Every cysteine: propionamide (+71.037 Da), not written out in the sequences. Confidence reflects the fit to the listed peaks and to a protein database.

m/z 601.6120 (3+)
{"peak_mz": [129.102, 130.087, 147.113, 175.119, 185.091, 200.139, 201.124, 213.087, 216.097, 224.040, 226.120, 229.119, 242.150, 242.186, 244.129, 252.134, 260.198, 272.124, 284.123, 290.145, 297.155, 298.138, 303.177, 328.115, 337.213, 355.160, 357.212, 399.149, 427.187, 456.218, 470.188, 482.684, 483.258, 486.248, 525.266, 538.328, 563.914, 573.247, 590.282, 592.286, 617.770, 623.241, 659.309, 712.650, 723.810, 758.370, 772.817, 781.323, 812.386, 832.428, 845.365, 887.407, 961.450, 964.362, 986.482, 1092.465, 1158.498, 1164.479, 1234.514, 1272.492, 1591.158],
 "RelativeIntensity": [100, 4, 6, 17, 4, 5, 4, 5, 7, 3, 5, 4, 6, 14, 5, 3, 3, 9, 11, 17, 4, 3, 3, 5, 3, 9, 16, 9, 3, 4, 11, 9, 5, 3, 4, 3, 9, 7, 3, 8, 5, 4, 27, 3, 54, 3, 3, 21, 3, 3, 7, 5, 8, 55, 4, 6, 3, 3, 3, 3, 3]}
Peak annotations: 175.119 is y1, 290.145 is y2, 623.241 is y4, 964.362 is y7, 482.684 is y7²⁺, 1092.465 is y8, 617.770 is y10²⁺, 723.810 is y12²⁺, 781.323 is y13²⁺, 845.365 is y14²⁺, 563.914 is y14³⁺, 242.186 is b2, 357.212 is b3, 573.247 is y9-H2O²⁺, 772.817 is y13-NH3²⁺, 185.091 is internal DP-CO, 200.139 is internal AK, 213.087 is internal DP, 244.129 is internal KD, 284.123 is internal PDA, 328.115 is internal DPD, 355.160 is internal PDAA, 399.149 is internal DPDA, 483.258 is internal PDAAK
Interpretation: IKDPDAAKPEDW[+31.9898]DDR
Confidence: fairly confident, 90%
Formula: C76H115N21O30 | Precursor mass error: +1.3 ppm | Backbone bonds with an ion: 9 of 14 | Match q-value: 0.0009 | Residues the ladder does not order: P4-D5, P9-D11, W12-D13

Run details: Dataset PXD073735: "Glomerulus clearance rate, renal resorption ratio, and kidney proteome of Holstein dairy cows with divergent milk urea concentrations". Sampled organism(s): Bos taurus. Conditions of this sample: strain: German Holstein; material: kidney cortex and medulla; medium: total mixed ration, 15% crude protein. The digesting enzyme was trypsin. Which instrument? Q Exactive HF.